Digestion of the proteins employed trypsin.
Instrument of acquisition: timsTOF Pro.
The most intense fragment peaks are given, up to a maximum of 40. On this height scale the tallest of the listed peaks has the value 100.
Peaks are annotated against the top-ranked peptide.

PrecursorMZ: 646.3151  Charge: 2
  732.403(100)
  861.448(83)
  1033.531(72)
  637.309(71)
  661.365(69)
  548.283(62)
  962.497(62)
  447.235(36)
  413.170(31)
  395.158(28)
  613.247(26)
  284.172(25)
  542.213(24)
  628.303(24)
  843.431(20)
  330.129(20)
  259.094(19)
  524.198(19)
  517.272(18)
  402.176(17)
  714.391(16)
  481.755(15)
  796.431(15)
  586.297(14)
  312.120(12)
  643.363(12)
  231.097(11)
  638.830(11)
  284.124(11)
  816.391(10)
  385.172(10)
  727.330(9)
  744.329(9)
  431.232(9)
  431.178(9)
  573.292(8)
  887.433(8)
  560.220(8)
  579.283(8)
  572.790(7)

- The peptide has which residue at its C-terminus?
  K, that is, lysine.

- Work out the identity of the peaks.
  {"y6": 732.403, "y7": 861.448, "y9": 1033.531, "precursor-H2O^2": 637.309, "y5": 661.365, "y4": 548.283, "y8": 962.497, "y3": 447.235, "b4-H2O": 413.170, "b6-H2O": 613.247, "y2": 284.172, "b5-H2O": 542.213, "y7-H2O": 843.431, "b3": 330.129, "b2": 259.094, "y9^2": 517.272, "internal-TYH": 402.176, "y6-H2O": 714.391, "y8^2": 481.755, "b3-H2O": 312.120, "y5-H2O": 643.363, "a2": 231.097, "y7^2": 431.232, "b4": 431.178, "y10-H2O^2 13C": 573.292, "b5": 560.220, "y10-H2O^2": 572.790}

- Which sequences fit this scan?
    EEATEALTYHK, probability 0.99

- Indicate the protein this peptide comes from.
  RRM domain-containing protein (EDS130_LOCUS10303, A0A814A9H8, Adineta ricciae), residues 340 to 350; the same sequence is also encoded elsewhere (other genes: 8).